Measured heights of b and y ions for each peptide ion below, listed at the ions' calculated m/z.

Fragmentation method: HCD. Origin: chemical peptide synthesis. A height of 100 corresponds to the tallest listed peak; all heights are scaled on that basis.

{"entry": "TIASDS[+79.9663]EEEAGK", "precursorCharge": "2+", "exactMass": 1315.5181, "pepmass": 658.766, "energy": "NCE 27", "mass": [147.113,204.134,215.139,275.171,286.176,373.208,404.214,488.235,516.182,533.257,551.700,608.242,662.299,829.298,944.324,1031.356,1102.394], "i": [3.0,9.0,58.0,9.0,14.0,1.0,6.0,1.0,4.0,5.0,21.0,5.0,4.0,7.0,8.0,33.0,100.0], "ann": ["y1","y2","b2","y3","b3","b4","y4","b5","y9++","y5","y10++","y11++","y6","y7","y8","y9","y10"]}

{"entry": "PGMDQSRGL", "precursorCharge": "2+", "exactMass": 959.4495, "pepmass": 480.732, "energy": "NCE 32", "mass": [132.102,155.081,189.123,286.122,345.224,386.674,401.149,415.185,432.257,560.315,675.342,806.383,863.404], "i": [5.0,32.0,2.0,4.0,2.0,2.0,9.0,2.0,9.0,31.0,30.0,30.0,100.0], "ann": ["y1","b2","y2","b3","y3","b7++","b4","b8++","y4","y5","y6","y7","y8"]}

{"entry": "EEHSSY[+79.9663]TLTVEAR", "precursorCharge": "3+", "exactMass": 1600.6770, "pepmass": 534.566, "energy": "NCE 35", "mass": [175.119,246.156,375.199,396.151,474.267,483.183,575.315,688.399,914.293], "i": [44.0,47.0,59.0,9.0,54.0,9.0,100.0,7.0,17.0], "ann": ["y1","y2","y3","b3","y4","b4","y5","y6","b7"]}

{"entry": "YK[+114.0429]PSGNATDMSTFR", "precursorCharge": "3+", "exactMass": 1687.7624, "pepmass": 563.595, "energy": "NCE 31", "mass": [136.074,175.119,321.157,322.187,381.182,406.208,416.701,423.235,429.195,467.225,510.267,524.738,633.775,641.308,642.288,647.315,756.334,761.358,763.357,832.395,857.382,928.419,1048.469,1099.484,1186.516], "i": [21.0,10.0,2.0,6.0,7.0,34.0,8.0,16.0,1.0,4.0,65.0,1.0,16.0,65.0,23.0,8.0,100.0,30.0,2.0,17.0,41.0,7.0,5.0,2.0,3.0], "ann": ["immonium Y","y1","y5++","y2","b6++","b2","b7++","y3","y7++","b8++","y4","b9++","b11++","y5","y12++","b5","y6","b6","y13++","b7","y7","y8","b9","y10","y11"]}

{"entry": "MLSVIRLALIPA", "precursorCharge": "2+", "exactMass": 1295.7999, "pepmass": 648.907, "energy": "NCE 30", "mass": [187.108,245.132,300.192,407.254,442.773,499.315,753.498,866.582,884.539,997.623,1052.683,1110.707], "i": [100.0,4.0,4.0,2.0,2.0,3.0,3.0,4.0,5.0,24.0,5.0,70.0], "ann": ["y2","b2","y3","b7++","b8++","b9++","y7","y8","b8","b9","y10","b10"]}

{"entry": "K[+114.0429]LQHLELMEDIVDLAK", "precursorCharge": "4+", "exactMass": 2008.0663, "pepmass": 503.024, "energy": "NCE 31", "mass": [147.113,218.150,273.168,329.710,331.234,356.229,367.719,432.240,446.261,484.288,488.782,545.329,554.303,589.650,618.824,621.347,658.413,676.337,732.879,734.431,773.440,863.473,902.483,976.557,1107.598,1351.667], "i": [12.0,18.0,10.0,2.0,19.0,5.0,3.0,26.0,64.0,4.0,51.0,100.0,36.0,4.0,23.0,6.0,12.0,63.0,3.0,5.0,14.0,21.0,5.0,28.0,5.0,4.0], "ann": ["y1","y2","y5++","y6++","y3","b2","b5++","b6++","y4","b3","b7++","y5","b8++","y15+++","b9++","b4","y6","b10++","b11++","b5","y7","b6","y8","b7","b8","b10"]}

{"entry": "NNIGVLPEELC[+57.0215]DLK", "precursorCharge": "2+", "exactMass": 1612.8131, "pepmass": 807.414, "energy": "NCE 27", "mass": [147.113,229.093,260.197,342.177,375.224,399.199,498.267,502.242,535.254,558.784,611.351,648.339,693.371,777.381,906.424,1003.477,1116.561,1215.629,1272.650,1385.734], "i": [2.0,53.0,2.0,31.0,1.0,17.0,18.0,3.0,4.0,2.0,8.0,3.0,3.0,3.0,2.0,100.0,49.0,9.0,57.0,7.0], "ann": ["y1","b2","y2","b3","y3","b4","b5","y8++","y4","y9++","b6","y5","y12++","y6","y7","y8","y9","y10","y11","y12"]}

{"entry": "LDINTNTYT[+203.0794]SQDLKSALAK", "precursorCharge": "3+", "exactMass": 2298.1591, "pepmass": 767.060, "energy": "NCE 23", "mass": [147.113,218.150,229.118,342.202,456.245,489.303,557.293,671.336,682.867,730.482,764.399,814.923,871.944,922.468,979.489,1036.031,1060.600,1093.545], "i": [3.0,8.0,47.0,26.0,23.0,4.0,17.0,4.0,3.0,3.0,16.0,23.0,44.0,54.0,100.0,46.0,4.0,27.0], "ann": ["y1","y2","b2","b3","b4","y5","b5","b6","y11++","y7","y12++","y13++","y14++","y15++","y16++","y17++","y10","y18++"]}

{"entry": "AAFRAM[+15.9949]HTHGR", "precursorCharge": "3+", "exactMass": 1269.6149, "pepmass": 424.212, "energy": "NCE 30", "mass": [143.081,175.119,185.103,232.140,235.627,304.157,369.199,401.195,413.193,446.251,451.719,470.247,491.243,517.288,564.778,600.296,607.306,664.324,801.382], "i": [16.0,33.0,17.0,29.0,31.0,15.0,100.0,16.0,5.0,7.0,9.0,75.0,9.0,11.0,54.0,54.0,19.0,23.0,7.0], "ann": ["b2","y1","y3++","y2","y4++","y5++","y3","b7++","y7++","b4","b8++","y4","y8++","b5","y9++","y10++","y5","b6","b7"]}

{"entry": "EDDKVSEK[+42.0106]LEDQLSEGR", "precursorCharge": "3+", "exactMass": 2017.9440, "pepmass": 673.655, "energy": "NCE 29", "mass": [175.119,232.140,245.077,361.183,448.215,487.227,488.199,561.299,587.267,608.291,689.358,786.375,803.342,804.385,887.945,933.427,973.447,1046.511,1086.531], "i": [13.0,22.0,5.0,15.0,100.0,21.0,4.0,60.0,10.0,5.0,36.0,6.0,16.0,75.0,3.0,79.0,42.0,30.0,18.0], "ann": ["y1","y2","b2","y3","y4","b8++","b4","y5","b5","b10++","y6","b13++","b7","y7","y15++","y8","b8","y9","b9"]}

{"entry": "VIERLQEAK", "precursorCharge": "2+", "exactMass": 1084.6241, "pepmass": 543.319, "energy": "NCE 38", "mass": [147.113,213.160,218.150,493.785,498.303,739.446,868.489,873.479,939.526,986.563], "i": [100.0,19.0,44.0,11.0,24.0,26.0,80.0,41.0,24.0,37.0], "ann": ["y1","b2","y2","y8++","b4","b6","b7","y7","b8","y8"]}

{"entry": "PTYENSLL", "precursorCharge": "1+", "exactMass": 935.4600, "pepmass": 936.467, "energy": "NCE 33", "mass": [199.108,362.171,491.214,605.257,692.289,805.373], "i": [73.0,52.0,100.0,43.0,53.0,20.0], "ann": ["b2","b3","b4","b5","b6","b7"]}

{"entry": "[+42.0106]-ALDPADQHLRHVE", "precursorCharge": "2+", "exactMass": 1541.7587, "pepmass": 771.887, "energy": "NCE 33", "mass": [148.060,227.139,247.129,342.166,384.188,459.749,517.262,540.289,552.781,601.307,648.826,653.373,658.821,698.360,790.432,918.490,1033.517,1104.554,1159.585,1201.607,1316.634], "i": [4.0,19.0,4.0,9.0,15.0,5.0,8.0,18.0,7.0,100.0,11.0,15.0,8.0,6.0,17.0,19.0,11.0,10.0,6.0,41.0,6.0], "ann": ["y1","b2","y2","b3","y3","y7++","y8++","y4","y9++","y10++","b11++","y5","y11++","b12++","y6","y7","y8","y9","b10","y10","y11"]}